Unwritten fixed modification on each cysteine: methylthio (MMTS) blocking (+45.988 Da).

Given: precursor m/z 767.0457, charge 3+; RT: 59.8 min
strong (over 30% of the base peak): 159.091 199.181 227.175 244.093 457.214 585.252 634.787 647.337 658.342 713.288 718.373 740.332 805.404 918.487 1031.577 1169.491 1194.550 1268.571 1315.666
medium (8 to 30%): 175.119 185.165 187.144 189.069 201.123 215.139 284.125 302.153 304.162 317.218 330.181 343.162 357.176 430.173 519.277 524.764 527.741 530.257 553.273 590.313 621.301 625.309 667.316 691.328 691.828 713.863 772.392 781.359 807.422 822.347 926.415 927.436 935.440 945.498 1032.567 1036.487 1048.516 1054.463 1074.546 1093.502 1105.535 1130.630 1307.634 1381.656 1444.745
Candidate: RDGQPADWQDVILSAGASDGIK (secure, 99%)
Calculated mass: 2298.1240 Da | Precursor error: -3.8 ppm | Share of listed intensity explained: 66% | Protein: alanine transaminase (LOC103513332, A0A3Q0J6M8) | Precursor neutral mass: 2298.115 Da | Order taken from the database: R1-Q4, P5-A6, S18-D19, G20-K22
Matched peaks: 159.091 imm(W) | 199.181 int. IL-CO | 201.123 int. LS | 227.175 int. IL | 244.093 int. QD | 284.125 int. PAD | 317.218 y3 | 343.162 int. QDV | 430.173 int. DWQ | 457.214 b4 | 519.277 y5 | 527.741 b9++ | 585.252 b10++ | 590.313 y6 | 625.309 b6 | 634.787 b11++ | 647.337 y7 | 691.328 b12++ | 691.828 b12++ isotope | 713.288 int. PADWQD | 718.373 y8 | 740.332 b7 | 805.404 y9 | 918.487 y10 | 926.415 b8 | 1031.577 y11 | 1054.463 b9 | 1130.630 y12 | 1169.491 b10 | 1268.571 b11 | 1381.656 b12
Probably mixed in: MGIVDQLVEPLGPGLNHPEER (3+), giving 175.119 y1 | 189.069 b2 | 302.153 b3 | 304.162 y2 | 530.257 y4 | 667.316 y5 | 781.359 y6 | 1048.516 y9 | 1105.535 y10

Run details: Organism: Diaphorina citri. The peptides come from proteins digested with trypsin. Data acquired on Q Exactive.